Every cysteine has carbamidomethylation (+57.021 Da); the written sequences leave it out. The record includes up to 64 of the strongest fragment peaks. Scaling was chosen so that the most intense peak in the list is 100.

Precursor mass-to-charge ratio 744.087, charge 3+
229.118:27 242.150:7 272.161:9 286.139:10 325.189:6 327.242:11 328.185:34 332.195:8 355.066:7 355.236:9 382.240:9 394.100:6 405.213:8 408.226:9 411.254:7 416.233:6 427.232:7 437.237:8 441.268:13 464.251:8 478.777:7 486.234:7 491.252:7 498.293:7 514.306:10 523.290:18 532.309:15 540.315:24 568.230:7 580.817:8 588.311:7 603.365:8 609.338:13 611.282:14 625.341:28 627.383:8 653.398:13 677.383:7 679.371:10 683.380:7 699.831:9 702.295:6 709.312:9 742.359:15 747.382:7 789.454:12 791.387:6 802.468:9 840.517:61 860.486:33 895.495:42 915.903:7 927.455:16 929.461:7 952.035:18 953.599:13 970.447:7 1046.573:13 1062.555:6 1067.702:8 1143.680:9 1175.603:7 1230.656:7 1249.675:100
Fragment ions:
y11	1249.675
y11^2+	625.341
y15^2+	802.468
y17^2+ +GQ(+0.98)	895.495
y18^2+ +L	952.035
b2 +DL	229.118
b3 +V	328.185
b4 +L	441.268
b5 +G	498.293
int(GAL)	242.150
int(GALI)	355.236
Ranking:
- DLVLGQ(+0.98)GALIPLLSQLNEHAK (likely)
- DLVLGQGALIPLLSQLN(+0.98)EHAK (long shot)
Same sequence; the site is what is uncertain.
Measured neutral mass: 2229.239 Da

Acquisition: Sample species: Arabidopsis thaliana. The sample: extract: IgG bead affinity purification, in-gel tryptic digest. Protein cleavage by trypsin. Spectrometer: maXis.